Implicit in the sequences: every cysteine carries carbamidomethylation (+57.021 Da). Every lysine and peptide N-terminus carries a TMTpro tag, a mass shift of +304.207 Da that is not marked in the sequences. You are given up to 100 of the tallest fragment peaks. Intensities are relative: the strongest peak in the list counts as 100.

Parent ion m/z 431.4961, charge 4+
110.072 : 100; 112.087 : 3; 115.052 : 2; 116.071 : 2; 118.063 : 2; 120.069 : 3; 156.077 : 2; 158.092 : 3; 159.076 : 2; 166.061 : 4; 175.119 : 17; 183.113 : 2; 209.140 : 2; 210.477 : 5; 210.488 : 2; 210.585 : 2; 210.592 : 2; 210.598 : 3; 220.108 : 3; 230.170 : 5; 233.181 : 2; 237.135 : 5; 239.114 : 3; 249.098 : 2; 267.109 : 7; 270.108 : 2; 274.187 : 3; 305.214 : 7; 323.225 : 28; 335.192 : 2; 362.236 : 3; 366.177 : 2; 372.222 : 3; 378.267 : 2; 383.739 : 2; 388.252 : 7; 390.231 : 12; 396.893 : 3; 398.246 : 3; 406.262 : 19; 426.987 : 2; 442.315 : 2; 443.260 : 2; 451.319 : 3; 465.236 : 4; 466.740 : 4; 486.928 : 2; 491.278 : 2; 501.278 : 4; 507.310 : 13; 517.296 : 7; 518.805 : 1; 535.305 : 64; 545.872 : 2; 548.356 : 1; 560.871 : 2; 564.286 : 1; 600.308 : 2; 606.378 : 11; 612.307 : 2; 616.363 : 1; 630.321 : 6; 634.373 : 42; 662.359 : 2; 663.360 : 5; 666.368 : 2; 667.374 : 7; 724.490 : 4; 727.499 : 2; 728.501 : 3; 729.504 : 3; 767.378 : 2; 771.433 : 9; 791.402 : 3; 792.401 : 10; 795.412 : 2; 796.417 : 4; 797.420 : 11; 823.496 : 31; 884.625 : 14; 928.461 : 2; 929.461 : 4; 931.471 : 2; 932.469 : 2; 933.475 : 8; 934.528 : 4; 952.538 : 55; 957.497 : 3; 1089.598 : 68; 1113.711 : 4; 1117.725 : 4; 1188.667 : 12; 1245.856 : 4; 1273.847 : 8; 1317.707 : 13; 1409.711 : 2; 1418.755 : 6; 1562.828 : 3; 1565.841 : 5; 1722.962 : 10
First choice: TEVEESKHR, 85%
Formula: C61[13C]14H125N17[15N]4O24
Calculated mass: 1721.9557 Da
Share of listed intensity explained: 50%
Bond coverage: 4 of 8
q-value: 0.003
Taxon: Python bivittatus
Measured neutral mass: 1721.955 Da
Order not fixed by the main ion series: E4-H8
Assignments: 110.072: H immonium; 112.087: R-NH3 immonium; 158.092: y1-NH3; 175.119: y1; 305.214: intact tag; 378.267: a1; 396.893: y7(3+); 406.262: b1; 507.310: a2; 517.296: b2-H2O; 535.305: b2; 606.378: a3; 616.363: b3-H2O; 634.373: b3; 1089.598: y6; 1188.667: y7; 1317.707: y8; 1722.962: parent

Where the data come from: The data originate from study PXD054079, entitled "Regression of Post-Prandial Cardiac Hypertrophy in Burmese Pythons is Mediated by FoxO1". The sample was taken from Python bivittatus. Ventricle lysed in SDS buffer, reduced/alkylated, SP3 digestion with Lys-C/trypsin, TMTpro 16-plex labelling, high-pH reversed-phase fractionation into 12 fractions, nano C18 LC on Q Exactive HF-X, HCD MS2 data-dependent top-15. Conditions of this sample: material: heart ventricle tissue; mixed: pooled feeding timepoints (TMT multiplex). Digest: trypsin. The spectra were recorded on Q Exactive HF-X. Peaks come from MaxQuant's processed lists, in which most multiply charged fragments are given as 1+.